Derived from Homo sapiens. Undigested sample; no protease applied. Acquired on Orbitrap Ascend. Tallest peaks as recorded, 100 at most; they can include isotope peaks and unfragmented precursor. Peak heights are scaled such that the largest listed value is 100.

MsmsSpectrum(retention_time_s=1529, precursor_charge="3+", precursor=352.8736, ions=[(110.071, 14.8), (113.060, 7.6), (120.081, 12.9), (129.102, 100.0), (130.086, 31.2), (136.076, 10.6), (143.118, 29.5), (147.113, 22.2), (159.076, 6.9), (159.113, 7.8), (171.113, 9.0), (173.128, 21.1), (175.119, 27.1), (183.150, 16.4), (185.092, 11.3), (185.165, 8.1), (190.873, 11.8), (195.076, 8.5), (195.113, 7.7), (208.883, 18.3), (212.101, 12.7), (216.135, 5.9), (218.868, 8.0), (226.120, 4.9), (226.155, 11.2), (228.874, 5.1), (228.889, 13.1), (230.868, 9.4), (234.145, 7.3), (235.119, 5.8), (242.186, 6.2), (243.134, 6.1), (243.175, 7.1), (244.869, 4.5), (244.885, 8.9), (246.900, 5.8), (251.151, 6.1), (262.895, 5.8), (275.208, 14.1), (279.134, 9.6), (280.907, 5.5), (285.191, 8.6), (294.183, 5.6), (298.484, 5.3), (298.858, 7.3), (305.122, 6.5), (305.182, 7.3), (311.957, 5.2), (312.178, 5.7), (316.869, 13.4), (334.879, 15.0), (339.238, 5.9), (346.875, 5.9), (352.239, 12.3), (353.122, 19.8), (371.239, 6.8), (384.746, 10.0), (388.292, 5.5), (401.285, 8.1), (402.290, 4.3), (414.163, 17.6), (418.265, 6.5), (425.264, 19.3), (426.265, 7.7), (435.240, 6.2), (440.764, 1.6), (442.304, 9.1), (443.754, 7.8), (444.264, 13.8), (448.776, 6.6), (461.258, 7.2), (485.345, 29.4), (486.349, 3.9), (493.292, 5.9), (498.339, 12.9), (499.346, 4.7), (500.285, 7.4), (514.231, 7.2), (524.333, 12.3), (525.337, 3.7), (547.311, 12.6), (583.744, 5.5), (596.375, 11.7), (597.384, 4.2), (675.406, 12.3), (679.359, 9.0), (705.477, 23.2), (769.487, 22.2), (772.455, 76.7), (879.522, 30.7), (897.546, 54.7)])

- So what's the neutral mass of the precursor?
  (m/z − 1.00728) × 3 = 1055.599 Da.

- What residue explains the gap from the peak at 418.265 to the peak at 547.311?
  The gap comes to 129.046. The residue that fits is glutamate (E), residue mass 129.043.

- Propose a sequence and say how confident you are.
  #1 AVNPKEIASK	99%

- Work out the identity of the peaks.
  y1-18 129.102 | y1-17 130.086 | a2 143.118 | y1 147.113 | b2 171.113 | y2-18 216.135 | y2 234.145 | y3 305.182 | parent-18^3 346.875 | y4 418.265 | y8-17^2 435.240 | y8^2 443.754 | y9^2 493.292 | y5 547.311 | y6 675.406 | y7 772.455

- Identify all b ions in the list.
  b2.

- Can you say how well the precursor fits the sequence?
  Theoretical m/z 352.8731; mass error +1.4 ppm.

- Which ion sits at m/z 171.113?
  The ion observed at m/z 171.113 is b2. It represents the first 2 residues (AV), charge 1+.

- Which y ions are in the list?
  y1, y2, y3, y4, y5, y6, y7, y8 and y9.